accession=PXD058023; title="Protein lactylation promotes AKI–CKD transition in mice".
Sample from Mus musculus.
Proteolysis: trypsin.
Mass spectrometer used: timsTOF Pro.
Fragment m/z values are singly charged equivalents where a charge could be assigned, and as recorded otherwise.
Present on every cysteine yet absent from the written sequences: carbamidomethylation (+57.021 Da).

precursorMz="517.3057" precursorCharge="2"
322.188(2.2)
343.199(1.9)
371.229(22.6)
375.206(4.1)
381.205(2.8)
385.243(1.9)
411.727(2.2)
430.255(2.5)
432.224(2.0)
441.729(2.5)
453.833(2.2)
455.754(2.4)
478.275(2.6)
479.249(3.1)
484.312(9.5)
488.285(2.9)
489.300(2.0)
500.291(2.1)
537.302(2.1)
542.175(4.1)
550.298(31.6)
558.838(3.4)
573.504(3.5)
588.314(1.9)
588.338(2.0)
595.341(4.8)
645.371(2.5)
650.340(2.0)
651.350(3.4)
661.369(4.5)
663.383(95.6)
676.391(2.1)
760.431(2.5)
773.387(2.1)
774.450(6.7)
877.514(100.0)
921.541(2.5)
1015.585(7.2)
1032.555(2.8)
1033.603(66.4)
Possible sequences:
* GVK(+86.04)LEVFR	probable, 90%
Elemental formula: C48H80N12O13; Monoisotopic mass: 1032.5968 Da; Mass error: +0.1 ppm; Cleavages seen: 4 of 7; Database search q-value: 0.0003; Protein match: Protein PET100 homolog, mitochondrial (Pet100, P0DJE0); Position in protein: 2-9; Species: Mus musculus; Precursor neutral mass: 1032.597 Da
What each peak is: 322.188 (y2), 550.298 (y4), 663.383 (y5), 877.514 (y6), 371.229 (b3), 484.312 (b4), 645.371 (y5-18), 595.341 (b5-18), 1033.603 (precursor)